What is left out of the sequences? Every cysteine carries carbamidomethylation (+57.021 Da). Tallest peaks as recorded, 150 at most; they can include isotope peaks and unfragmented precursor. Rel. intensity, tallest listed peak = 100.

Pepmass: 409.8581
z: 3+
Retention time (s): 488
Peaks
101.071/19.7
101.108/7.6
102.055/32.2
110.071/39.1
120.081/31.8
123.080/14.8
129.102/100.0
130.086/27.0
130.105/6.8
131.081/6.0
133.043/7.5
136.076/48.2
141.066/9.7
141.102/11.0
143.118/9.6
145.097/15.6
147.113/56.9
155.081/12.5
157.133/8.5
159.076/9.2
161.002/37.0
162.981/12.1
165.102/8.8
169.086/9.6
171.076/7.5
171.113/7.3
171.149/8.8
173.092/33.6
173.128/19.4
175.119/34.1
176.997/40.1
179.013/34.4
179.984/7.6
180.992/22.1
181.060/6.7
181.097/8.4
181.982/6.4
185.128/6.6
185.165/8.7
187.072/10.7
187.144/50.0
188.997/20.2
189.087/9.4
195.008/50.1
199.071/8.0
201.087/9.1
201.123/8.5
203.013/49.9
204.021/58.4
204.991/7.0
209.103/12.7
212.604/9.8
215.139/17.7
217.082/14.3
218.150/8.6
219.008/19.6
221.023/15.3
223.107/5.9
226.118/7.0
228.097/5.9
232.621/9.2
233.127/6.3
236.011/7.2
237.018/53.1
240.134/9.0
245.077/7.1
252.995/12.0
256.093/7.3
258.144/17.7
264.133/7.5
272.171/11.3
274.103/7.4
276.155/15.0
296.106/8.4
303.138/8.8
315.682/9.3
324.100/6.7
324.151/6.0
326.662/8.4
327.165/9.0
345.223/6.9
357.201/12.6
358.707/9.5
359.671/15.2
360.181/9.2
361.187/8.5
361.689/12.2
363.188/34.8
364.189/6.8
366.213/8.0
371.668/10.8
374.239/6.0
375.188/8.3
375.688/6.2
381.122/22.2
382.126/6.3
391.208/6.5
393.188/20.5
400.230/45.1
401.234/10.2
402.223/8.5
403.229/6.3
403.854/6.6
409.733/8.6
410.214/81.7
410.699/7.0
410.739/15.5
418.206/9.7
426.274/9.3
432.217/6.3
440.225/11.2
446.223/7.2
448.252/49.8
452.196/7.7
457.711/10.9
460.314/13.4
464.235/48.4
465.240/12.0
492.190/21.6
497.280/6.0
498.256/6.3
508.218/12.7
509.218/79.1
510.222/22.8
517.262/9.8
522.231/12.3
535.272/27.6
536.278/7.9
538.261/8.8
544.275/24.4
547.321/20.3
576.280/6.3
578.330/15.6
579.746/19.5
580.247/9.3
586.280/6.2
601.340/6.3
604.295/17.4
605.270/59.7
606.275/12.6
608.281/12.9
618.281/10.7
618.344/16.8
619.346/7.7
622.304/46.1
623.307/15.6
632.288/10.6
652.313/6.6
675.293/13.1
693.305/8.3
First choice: KCYGPSATSEK
Certainty: highly likely, 90%
Formula: C51H82N14O19S
Monoisotopic mass: 1226.5601 Da
Backbone bonds with an ion: 8 of 10
Ion assignments:
ion	m/z
a(1)	101.108
immonium E	102.055
y(1)-H2O	129.102
y(1)-NH3	130.086
y(1)-H2O 13C	130.105
immonium C(cam)	133.043
immonium Y	136.076
y(1)	147.113
y(3)-H2O 2+	173.092
y(4) 2+	232.621
y(2)-H2O	258.144
y(2)	276.155
y(7) 2+	360.181
y(3)	363.188
y(3) 13C	364.189
int. CYG	381.122
int. CYG 13C	382.126
prec-H2O 3+	403.854
y(4)-H2O	446.223
b(3)	452.196
y(4)	464.235
y(4) 13C	465.240
b(4)-NH3	492.190
b(4)	509.218
b(4) 13C	510.222
y(5)-H2O	517.262
y(5)	535.272
y(5) 13C	536.278
y(6)-H2O	604.295
y(6)	622.304
y(6) 13C	623.307
b(6)-H2O	675.293
b(6)	693.305

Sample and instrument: Proteolysis was carried out with trypsin. MS2 spectra: HCD, acquired on Orbitrap Exploris 480.